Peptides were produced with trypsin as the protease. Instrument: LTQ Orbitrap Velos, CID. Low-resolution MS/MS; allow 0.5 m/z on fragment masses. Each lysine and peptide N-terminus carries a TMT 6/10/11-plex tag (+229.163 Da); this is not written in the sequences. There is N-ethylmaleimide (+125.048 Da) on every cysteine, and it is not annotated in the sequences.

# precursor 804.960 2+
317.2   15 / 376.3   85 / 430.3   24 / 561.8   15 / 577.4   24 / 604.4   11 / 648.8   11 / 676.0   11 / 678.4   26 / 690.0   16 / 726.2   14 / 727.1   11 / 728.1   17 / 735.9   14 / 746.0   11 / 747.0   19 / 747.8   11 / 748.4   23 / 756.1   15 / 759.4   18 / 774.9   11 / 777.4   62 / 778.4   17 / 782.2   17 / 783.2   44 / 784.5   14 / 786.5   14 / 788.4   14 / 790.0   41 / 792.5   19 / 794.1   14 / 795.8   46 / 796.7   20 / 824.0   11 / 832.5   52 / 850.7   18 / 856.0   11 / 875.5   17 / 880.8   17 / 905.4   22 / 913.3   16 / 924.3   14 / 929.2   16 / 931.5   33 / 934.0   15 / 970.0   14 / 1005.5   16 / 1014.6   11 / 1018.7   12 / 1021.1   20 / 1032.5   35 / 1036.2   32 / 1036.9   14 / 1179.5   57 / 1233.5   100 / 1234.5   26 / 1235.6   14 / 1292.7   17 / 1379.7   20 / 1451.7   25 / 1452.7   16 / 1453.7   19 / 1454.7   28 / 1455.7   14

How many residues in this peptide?
Length: 9 residues.

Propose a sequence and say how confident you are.
SIFTVCLDK
Confidence in the match: 99%

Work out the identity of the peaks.
y1: 376.3
y3: 604.4
y4: 832.5
y5: 931.5
y6: 1032.5
y7: 1179.5
y8: 1292.7
b1: 317.2
b2: 430.3
b3: 577.4
b4: 678.4
b5: 777.4
b6: 1005.5
b8: 1233.5
b5-H2O: 759.4
p-H2O²⁺: 795.8
b5 isotope: 778.4
b8 isotope: 1234.5

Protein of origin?
Carnitine O-acetyltransferase (Crat, P47934), residues 282 to 290.

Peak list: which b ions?
b1, b2, b3, b4, b5, b6 and b8.

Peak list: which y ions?
y1, y3, y4, y5, y6, y7 and y8.